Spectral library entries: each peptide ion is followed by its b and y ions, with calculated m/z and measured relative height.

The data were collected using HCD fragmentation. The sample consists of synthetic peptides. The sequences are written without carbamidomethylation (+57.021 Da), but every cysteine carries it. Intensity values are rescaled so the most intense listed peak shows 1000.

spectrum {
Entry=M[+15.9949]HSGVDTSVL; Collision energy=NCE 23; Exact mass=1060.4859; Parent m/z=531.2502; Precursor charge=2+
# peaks
[132.102,484] "y1"
[231.170,302] "y2"
[318.202,35] "y3"
[372.653,79] "b7++"
[416.169,215] "b8++"
[465.703,196] "b9++"
[528.224,56] "b5"
[643.250,113] "b6"
[744.298,140] "b7"
[831.330,1000] "b8"
[930.399,588] "b9"
}

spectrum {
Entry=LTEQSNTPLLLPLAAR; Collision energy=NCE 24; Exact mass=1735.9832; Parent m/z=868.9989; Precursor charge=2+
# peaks
[175.119,33] "y1"
[215.139,32] "b2"
[246.156,56] "y2"
[317.193,44] "y3"
[344.182,18] "b3"
[430.277,10] "y4"
[472.240,96] "b4"
[482.321,9] "y9++"
[527.330,817] "y5"
[532.845,4] "y10++"
[559.272,68] "b5"
[640.414,348] "y6"
[673.315,66] "b6"
[697.412,70] "y13++"
[761.933,53] "y14++"
[774.363,224] "b7"
[812.457,17] "y15++"
[866.582,32] "y8"
[871.416,3] "b8"
[963.635,1000] "y9"
[984.500,33] "b9"
[1064.683,192] "y10"
[1097.584,88] "b10"
[1178.726,143] "y11"
[1210.668,141] "b11"
[1265.758,168] "y12"
[1393.816,26] "y13"
[1420.805,4] "b13"
[1491.842,5] "b14"
[1522.859,9] "y14"
[1562.879,4] "b15"
}

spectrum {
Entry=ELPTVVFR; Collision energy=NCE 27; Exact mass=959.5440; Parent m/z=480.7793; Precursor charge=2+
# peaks
[175.119,22] "y1"
[243.134,65] "b2"
[260.666,3] "y4++"
[311.190,3] "y5++"
[322.187,51] "y2"
[359.716,1000] "y6++"
[416.258,10] "y7++"
[421.256,129] "y3"
[520.324,171] "y4"
[621.372,174] "y5"
[718.425,487] "y6"
}

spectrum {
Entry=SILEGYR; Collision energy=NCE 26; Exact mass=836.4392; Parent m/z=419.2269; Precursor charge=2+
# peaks
[175.119,30] "y1"
[201.123,285] "b2"
[314.207,37] "b3"
[319.169,95] "y5++"
[338.182,13] "y2"
[375.711,7] "y6++"
[395.204,214] "y3"
[443.250,8] "b4"
[524.246,307] "y4"
[637.330,1000] "y5"
[750.414,5] "y6"
}

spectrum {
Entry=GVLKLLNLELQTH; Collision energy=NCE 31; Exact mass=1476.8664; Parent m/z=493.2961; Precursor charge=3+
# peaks
[156.077,688] "y1"
[157.097,303] "b2"
[249.637,105] "y4++"
[257.124,835] "y2"
[270.181,124] "b3"
[369.747,48] "b7++"
[370.701,39] "y6++"
[385.183,249] "y3"
[398.276,51] "b4"
[426.289,33] "b8++"
[484.264,10] "y8++"
[490.811,8] "b9++"
[498.267,1000] "y4"
[511.360,215] "b5"
[604.854,129] "y10++"
[624.444,309] "b6"
[627.310,577] "y5"
[661.396,271] "y11++"
[661.906,187] "b12++"
[738.487,648] "b7"
[740.394,160] "y6"
[851.571,173] "b8"
[854.437,102] "y7"
[967.521,79] "y8"
[980.614,29] "b9"
[1080.605,98] "y9"
}

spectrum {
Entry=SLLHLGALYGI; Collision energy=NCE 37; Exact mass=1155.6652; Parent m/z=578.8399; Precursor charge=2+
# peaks
[132.102,471] "y1"
[189.123,684] "y2"
[201.123,64] "b2"
[314.207,24] "b3"
[352.187,83] "y3"
[451.266,553] "b4"
[564.350,349] "b5"
[621.372,367] "b6"
[692.409,1000] "b7"
[805.493,411] "b8"
[843.472,9] "y8"
[968.556,42] "b9"
[1025.578,34] "b10"
}

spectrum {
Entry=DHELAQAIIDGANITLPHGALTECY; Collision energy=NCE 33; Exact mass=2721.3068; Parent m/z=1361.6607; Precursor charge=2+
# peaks
[253.093,576] "b2"
[342.112,93] "y2"
[382.136,1000] "b3"
[471.154,18] "y3"
[495.220,593] "b4"
[566.257,598] "b5"
[572.202,28] "y4"
[685.286,20] "y5"
[694.315,478] "b6"
[765.353,814] "b7"
[813.345,55] "y7"
[866.404,51] "y16++"
[878.437,508] "b8"
[950.404,85] "y8"
[979.488,10] "y18++"
[991.521,150] "b9"
[1019.521,18] "b20++"
[1047.456,721] "y9"
[1076.063,17] "b21++"
[1106.548,114] "b10"
[1160.541,73] "y10"
[1163.569,25] "b11"
[1234.606,43] "b12"
[1235.618,22] "y23++"
[1261.588,84] "y11"
[1348.649,29] "b13"
[1374.672,23] "y12"
[1461.733,22] "b14"
[1616.774,21] "y15"
}

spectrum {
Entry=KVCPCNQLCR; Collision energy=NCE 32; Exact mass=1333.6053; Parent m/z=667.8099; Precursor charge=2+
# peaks
[175.119,68] "y1"
[388.201,108] "b3"
[448.234,58] "y3"
[474.213,69] "y7++"
[554.228,281] "y8++"
[690.335,63] "y5"
[947.419,1000] "y7"
[1107.449,662] "y8"
}

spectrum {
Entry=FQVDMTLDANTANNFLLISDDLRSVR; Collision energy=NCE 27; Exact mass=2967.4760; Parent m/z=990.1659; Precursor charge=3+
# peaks
[175.119,61] "y1"
[276.134,986] "b2"
[315.706,44] "y5++"
[375.203,134] "b3"
[474.249,75] "y8++"
[490.230,125] "b4"
[587.333,47] "y10++"
[630.405,60] "y5"
[722.318,89] "b6"
[831.452,33] "y14++"
[835.402,36] "b7"
[866.971,45] "y15++"
[917.495,71] "y16++"
[950.429,36] "b8"
[974.516,160] "y17++"
[1010.035,361] "y18++"
[1067.548,487] "y19++"
[1124.090,368] "y20++"
[1174.614,375] "y21++"
[1240.134,214] "y22++"
[1297.648,284] "y23++"
[1347.182,244] "y24++"
[1348.155,1000] "b24++"
}

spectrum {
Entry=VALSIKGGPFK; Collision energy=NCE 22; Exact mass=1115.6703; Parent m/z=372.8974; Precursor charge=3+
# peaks
[147.113,41] "y1"
[171.113,126] "b2"
[284.197,6] "b3"
[294.181,6] "y2"
[317.190,15] "y6++"
[371.229,6] "b4"
[373.732,32] "y7++"
[391.234,6] "y3"
[417.248,202] "y8++"
[448.255,8] "y4"
[473.790,690] "y9++"
[505.277,95] "y5"
[509.308,1000] "y10++"
[633.372,59] "y6"
[726.451,5] "b8"
[746.456,33] "y7"
[833.488,91] "y8"
}

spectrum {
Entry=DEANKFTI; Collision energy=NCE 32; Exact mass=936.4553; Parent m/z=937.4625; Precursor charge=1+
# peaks
[233.150,35] "y2"
[245.077,1000] "b2"
[316.114,630] "b3"
[380.218,20] "y3"
[430.157,423] "b4"
[508.313,260] "y4"
[558.252,181] "b5"
[622.356,66] "y5"
[693.393,49] "y6"
[705.320,919] "b6"
[806.368,213] "b7"
[822.436,10] "y7"
}